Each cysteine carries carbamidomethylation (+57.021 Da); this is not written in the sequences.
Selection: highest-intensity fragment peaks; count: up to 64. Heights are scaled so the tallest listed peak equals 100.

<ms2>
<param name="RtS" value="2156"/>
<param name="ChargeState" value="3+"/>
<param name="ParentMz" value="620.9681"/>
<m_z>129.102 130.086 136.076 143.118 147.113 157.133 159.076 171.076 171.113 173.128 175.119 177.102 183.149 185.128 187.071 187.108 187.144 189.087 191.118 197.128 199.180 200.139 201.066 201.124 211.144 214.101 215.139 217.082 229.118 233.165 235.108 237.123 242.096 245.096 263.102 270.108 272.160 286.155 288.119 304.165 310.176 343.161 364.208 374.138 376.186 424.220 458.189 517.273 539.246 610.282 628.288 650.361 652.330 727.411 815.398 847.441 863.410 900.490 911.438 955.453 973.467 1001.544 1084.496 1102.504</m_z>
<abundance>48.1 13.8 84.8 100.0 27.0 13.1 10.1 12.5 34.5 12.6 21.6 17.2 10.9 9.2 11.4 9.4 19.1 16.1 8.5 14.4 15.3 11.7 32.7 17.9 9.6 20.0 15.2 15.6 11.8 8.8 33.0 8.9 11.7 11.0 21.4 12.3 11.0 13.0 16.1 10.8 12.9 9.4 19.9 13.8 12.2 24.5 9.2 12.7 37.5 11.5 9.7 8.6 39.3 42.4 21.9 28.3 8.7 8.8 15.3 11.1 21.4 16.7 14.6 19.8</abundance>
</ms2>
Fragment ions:
- y1, 147.113
- y2, 310.176
- y3, 424.220
- y4, 539.246
- y5, 652.330
- y6, 815.398
- y8, 973.467
- y9, 1102.504
- b2, 171.113
- b3, 272.160
- y1-H2O, 129.102
- y1-NH3, 130.086
- y8-H2O, 955.453
- y9-H2O, 1084.496
- b7-H2O, 628.288
- a2, 143.118
- int TDA-H2O, 270.108
- int TDA, 288.119
- int LDN, 343.161
- imm Y, 136.076
ID: GITSTDAIEGTYLDNYK
Assignment confidence: firm, 99%
PTMs: none | Mass error: +1.9 ppm | Share of listed intensity explained: 46% | Bond coverage: 10 of 16 | Organism: Roseburia intestinalis | Measured neutral mass: 1859.882 Da | Order not shown by the fragments: G1-I2, S4-I8, G10-T11

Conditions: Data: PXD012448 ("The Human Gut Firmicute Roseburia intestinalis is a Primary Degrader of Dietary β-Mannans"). Origin (species): Roseburia intestinalis L1-82. Recorded for this sample: strain: L1-82; genome: PRJNA30005; medium: YCFA with 0.5% acetylated galactoglucomannan; time: mid-exponential phase. Proteins were subjected to digestion with trypsin. MS instrument: Q Exactive | fragmentation: HCD.